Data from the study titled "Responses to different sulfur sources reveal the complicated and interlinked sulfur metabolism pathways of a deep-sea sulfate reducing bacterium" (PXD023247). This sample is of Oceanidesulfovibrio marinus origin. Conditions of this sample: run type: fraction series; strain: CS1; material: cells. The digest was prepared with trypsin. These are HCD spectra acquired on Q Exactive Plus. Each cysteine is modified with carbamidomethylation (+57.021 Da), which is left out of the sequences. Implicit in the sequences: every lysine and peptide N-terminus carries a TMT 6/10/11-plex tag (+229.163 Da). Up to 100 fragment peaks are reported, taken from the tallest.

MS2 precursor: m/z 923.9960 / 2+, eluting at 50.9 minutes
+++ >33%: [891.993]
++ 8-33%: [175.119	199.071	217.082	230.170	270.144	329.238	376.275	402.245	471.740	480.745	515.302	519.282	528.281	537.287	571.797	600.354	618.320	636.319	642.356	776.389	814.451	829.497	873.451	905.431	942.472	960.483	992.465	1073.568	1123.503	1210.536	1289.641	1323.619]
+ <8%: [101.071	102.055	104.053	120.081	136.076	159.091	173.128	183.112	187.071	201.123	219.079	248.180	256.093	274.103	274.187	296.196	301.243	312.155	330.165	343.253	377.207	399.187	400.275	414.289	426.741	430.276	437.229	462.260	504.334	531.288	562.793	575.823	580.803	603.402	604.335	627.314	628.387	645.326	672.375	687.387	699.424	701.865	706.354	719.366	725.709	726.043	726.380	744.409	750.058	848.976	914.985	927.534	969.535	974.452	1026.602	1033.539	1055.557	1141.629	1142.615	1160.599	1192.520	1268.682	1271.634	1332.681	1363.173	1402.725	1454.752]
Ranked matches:
  VADLADIVDM(ox)EAIAR: almost certain
PTMs: oxidation on M10; Monoisotopic mass: 1845.9709 Da; Bond coverage: 11 of 14; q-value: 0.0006
Marked peaks:
- 891.993: precursor-CH4SO++
- 515.302: b3
- 175.119: y1
- 230.170: intact tag
- 329.238: b1
- 814.451: b6
- 642.356: y6-CH4SO
- 1141.629: b9
- 301.243: a1
- 102.055: immonium E
- 430.276: y4
- 706.354: y6
- 400.275: b2
- 1268.682: y12-CH4SO
- 969.535: y9-CH4SO
- 628.387: b4
- 1454.752: y14-CH4SO
- 914.985: precursor-H2O++
- 699.424: b5
- 927.534: b7
- 104.053: immonium M
- 1026.602: b8
- 1033.539: y9
- 1332.681: y12